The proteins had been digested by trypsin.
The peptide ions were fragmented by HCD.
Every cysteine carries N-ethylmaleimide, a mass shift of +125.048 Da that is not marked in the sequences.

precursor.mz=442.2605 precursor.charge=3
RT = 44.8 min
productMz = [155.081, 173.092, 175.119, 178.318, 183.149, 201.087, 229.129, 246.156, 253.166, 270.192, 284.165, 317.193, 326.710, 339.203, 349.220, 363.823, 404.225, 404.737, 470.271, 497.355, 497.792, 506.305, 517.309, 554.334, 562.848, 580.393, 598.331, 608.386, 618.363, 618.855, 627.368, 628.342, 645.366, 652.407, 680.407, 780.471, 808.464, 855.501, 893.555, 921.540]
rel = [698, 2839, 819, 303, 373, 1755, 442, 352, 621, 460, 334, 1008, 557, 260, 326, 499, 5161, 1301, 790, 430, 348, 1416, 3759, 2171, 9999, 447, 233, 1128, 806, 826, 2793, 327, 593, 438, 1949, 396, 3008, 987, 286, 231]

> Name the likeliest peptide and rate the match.
AELRPLQISAAR [99%]

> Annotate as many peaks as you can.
{"175.119": "y1+", "246.156": "y2+", "317.193": "y3+", "404.225": "y4+", "517.309": "y5+", "645.366": "y6+", "855.501": "y8+", "506.305": "y9++", "562.848": "y10++", "627.368": "y11++", "201.087": "b2+", "470.271": "b4+", "284.165": "b5++", "680.407": "b6+", "808.464": "b7+", "404.737": "b7++", "229.129": "y2-NH3+", "628.342": "y6-NH3+", "497.792": "y9-NH3++", "554.334": "y10-NH3++", "618.363": "y11-H2O++", "618.855": "y11-NH3++", "173.092": "a2+", "780.471": "a7+", "270.192": "LR internal", "339.203": "PLQ internal"}

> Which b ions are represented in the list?
b2, b4, b5, b6 and b7.

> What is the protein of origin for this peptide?
40S ribosomal protein S7 (AAT19DRAFT_12481, A0A061AM90, Rhodotorula toruloides), residues 41 to 52; it is shared, with other genes numbering 2.

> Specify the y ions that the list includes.
y1, y2, y3, y4, y5, y6, y8, y9, y10 and y11.